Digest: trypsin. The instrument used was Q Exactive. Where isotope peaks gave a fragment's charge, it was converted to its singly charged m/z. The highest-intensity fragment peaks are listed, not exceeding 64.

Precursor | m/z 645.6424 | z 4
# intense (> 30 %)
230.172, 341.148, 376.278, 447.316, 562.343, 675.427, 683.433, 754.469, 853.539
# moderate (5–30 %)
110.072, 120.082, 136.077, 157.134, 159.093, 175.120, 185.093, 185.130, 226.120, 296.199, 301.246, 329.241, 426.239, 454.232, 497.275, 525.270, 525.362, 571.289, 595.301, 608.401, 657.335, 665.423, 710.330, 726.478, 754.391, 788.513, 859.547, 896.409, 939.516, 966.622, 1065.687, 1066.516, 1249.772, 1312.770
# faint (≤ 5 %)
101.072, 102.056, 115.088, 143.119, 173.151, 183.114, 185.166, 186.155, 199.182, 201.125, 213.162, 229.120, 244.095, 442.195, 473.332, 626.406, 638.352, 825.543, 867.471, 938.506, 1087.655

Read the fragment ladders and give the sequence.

The precursor m/z of 645.6424 at charge 4+ translates to a neutral mass of 2578.540 Da.

Stepping through the y ions from the C-terminus, beginning from water plus a proton (19.018):
y1 376.278: +357.260 = K(+229.16)
y2 447.316: +71.038 = A
y3 562.343: +115.027 = D
y4 675.427: +113.084 = L/I
y5 788.513: +113.086 = L/I
y6 859.547: +71.034 = A
y8 1087.655: +228.108 = maybe D + L/I, or E + V, or M + P; order not shown
y10 1312.770: +225.115 = maybe P + Q; order not shown
From the last y ion up to MH+: 1266.78 = a gap, left open

b ions read from the N-terminal end; the starting point is a proton (1.007):
b1 329.241: +328.234 = V with the terminal +229.16
b3 525.362: +196.121 = maybe P + V; order not shown
b4 626.406: +101.044 = T
b5 683.433: +57.027 = G
b6 754.469: +71.036 = A
b7 853.539: +99.070 = V
b8 966.622: +113.083 = L/I
b9 1065.687: +99.065 = V

b 1065.687 plus y 1312.770 differs from the neutral mass plus two protons by 202.10 = tentatively T + T

These singly charged ions give only part of the sequence: [+229.1629]-V<196.121>TGAVLV<202.10><225.115><228.108>ALLDAK[+229.1629]. L stands for leucine or isoleucine, which have the same mass.

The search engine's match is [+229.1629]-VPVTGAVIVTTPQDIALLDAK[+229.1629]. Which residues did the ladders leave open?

196.121: PV, 196.121 by calculation
202.10: TT, 202.095 by calculation
225.115: PQ, 225.111 by calculation
228.108: DI, 228.111 by calculation
Total: 2578.535 Da calculated, 2578.540 Da from the precursor.

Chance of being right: 0.99
Annotated peaks: 101.072 Q immonium; 157.134 int(IA-CO); 183.114 int(VT-H2O); 185.130 int(IA); 185.166 int(VI-CO); 201.125 int(VT); 213.162 int(VI); 226.120 int(PQ); 229.120 int(DI); 230.172 intact tag; 244.095 int(QD); 301.246 a1; 329.241 b1; 341.148 int(PQD); 376.278 y1; 426.239 int(PVTGA); 442.195 int(TPQD); 447.316 y2; 454.232 int(PQDI); 525.270 int(PQDIA); 525.362 b3; 562.343 y3; 608.401 b4-H2O; 626.406 b4; 638.352 int(PQDIAL); 665.423 b5-H2O; 675.427 y4; 683.433 b5; 726.478 a6; 754.469 b6; 788.513 y5; 825.543 a7; 853.539 b7; 859.547 y6; 966.622 b8; 1065.687 b9; 1087.655 y8; 1249.772 b11-H2O; 1312.770 y10